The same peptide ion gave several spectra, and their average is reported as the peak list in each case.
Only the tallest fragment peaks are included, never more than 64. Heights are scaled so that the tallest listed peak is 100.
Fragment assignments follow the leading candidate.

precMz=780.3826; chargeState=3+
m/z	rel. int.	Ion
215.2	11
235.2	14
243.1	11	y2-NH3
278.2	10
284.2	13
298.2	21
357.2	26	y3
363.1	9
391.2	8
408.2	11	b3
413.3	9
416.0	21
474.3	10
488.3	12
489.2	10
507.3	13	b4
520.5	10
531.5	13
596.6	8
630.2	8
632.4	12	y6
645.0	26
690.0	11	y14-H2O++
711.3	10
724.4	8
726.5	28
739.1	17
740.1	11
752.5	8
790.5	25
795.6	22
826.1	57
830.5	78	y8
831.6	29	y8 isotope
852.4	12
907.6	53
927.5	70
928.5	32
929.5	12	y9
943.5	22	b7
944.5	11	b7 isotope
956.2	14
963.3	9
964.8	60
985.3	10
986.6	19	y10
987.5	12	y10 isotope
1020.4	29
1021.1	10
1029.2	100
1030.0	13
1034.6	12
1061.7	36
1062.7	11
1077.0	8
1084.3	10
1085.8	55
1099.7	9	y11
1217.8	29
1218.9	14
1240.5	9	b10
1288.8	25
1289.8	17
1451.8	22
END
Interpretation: M[+15.9949]EMVYC[+57.0215]LPAELGVPTTSSPLK, 0.60 or MEM[+15.9949]VYC[+57.0215]LPAELGVPTTSSPLK, 0.35
The fragments leave the site open.
Protein match: Arginine repressor (argR, P0A6D0)
Residues: 63-83
Organism: Escherichia coli

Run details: The origin of the sample is Escherichia coli. These are HCD spectra. MS2 resolution: low (0.5 m/z tolerance).